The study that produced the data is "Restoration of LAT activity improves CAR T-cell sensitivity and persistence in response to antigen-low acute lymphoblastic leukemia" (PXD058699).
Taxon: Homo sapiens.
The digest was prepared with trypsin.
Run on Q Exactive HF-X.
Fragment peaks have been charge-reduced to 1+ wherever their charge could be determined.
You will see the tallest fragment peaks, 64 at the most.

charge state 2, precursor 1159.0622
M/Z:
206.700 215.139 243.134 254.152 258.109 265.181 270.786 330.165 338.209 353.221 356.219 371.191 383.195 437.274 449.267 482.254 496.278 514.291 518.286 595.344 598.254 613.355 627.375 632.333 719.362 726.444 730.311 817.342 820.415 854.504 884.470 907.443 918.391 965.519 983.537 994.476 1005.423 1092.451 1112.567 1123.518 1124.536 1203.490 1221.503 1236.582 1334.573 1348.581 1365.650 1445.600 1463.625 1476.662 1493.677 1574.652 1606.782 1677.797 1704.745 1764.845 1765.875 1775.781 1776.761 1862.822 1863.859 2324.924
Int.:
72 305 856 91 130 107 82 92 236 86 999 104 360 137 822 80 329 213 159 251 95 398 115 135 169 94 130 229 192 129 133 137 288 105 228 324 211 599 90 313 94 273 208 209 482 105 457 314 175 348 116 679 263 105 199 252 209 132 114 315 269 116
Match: ELLVSALQELESSTSNS[Phospho]PSNK[Label:2H(4)]
Probability correct: 99%
Mods: phosphorylation on S17 and a SILAC label on K21; Formula: C93H154[2H]4N25O41P; Precursor mass error: +2.7 ppm; Share of listed intensity explained: 79%; Taxon: Homo sapiens; Residues whose order the peaks leave open: E1-L2, N16-S17, P18-S19, N20-K21
Fragment assignments: b3 = 356.219; b2 = 243.134; y4 = 449.267; y14-NH3 = 1574.652; y10 = 1092.451; y12 = 1334.573; y13-H3PO4 = 1365.650; b6 = 613.355; y10-H3PO4 = 994.476; y17 = 1862.822; y13-H2O = 1445.600; y11-H3PO4 = 1123.518; a2 = 215.139; y8 = 918.391; y11-H2O = 1203.490; y15-H3PO4 = 1606.782; y17-H3PO4 = 1764.845; b6-H2O = 595.344; b3-H2O = 338.209; y7 = 817.342; b9 = 983.537; y9 = 1005.423; y12-H3PO4 = 1236.582; y11 = 1221.503; y15 = 1704.745; y8-H3PO4 = 820.415; y13 = 1463.625; y7-H3PO4 = 719.362; y5-H3PO4 = 518.286; b4-H2O = 437.274; y9-H3PO4 = 907.443; y6-H3PO4 = 632.333; y16 = 1775.781; y6 = 730.311; internal QE = 258.109; b8 = 854.504; y2 = 265.181; b9-H2O = 965.519; internal LQE = 371.191; y5-H2O = 598.254; b7 = 726.444; internal LES = 330.165